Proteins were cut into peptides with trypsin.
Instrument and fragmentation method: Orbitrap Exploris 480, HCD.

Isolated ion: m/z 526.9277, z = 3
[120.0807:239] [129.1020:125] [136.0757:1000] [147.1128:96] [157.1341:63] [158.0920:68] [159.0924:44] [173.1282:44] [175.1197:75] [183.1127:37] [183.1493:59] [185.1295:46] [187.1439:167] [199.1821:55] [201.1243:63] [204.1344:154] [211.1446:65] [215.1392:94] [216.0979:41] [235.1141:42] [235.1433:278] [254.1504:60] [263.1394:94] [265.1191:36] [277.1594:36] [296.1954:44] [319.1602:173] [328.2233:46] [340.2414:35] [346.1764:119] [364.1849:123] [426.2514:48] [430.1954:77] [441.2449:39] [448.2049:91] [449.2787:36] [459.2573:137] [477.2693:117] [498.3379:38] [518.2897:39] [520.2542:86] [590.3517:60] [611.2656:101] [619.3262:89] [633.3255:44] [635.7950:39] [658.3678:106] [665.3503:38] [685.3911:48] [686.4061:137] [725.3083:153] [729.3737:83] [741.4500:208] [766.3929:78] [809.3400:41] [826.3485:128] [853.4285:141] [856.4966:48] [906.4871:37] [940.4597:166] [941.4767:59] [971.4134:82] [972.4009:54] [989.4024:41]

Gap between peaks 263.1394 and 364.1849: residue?
With a residue mass of 101.0477, threonine (T) matches the gap of 101.0455.

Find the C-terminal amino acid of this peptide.
Residue: lysine (K).

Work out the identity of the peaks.
y1-18	129.10
imm Y	136.08
y1	147.11
internal VT-28	173.13
internal VT-18	183.11
internal TL-28	187.14
internal VT	201.12
y2	204.13
internal TL	215.14
internal TN	216.10
a2	235.14
b2	263.14
internal YT	265.12
y3	319.16
internal TLI	328.22
b3-18	346.18
b3	364.18
y4-18	430.20
y4	448.20
b4-18	459.26
b4	477.27
b5	590.35
y5	611.27
y6	725.31
y7-17	809.34
y7	826.35
y8-18	971.41
y8-17	972.40
y8	989.40

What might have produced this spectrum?
1. YVTLIYTNYEN(+0.98)GK [0.99]

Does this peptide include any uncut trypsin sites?
None present.

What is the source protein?
Glutathione S-transferase P 1 (Gstp1, P19157), residues 104 to 116.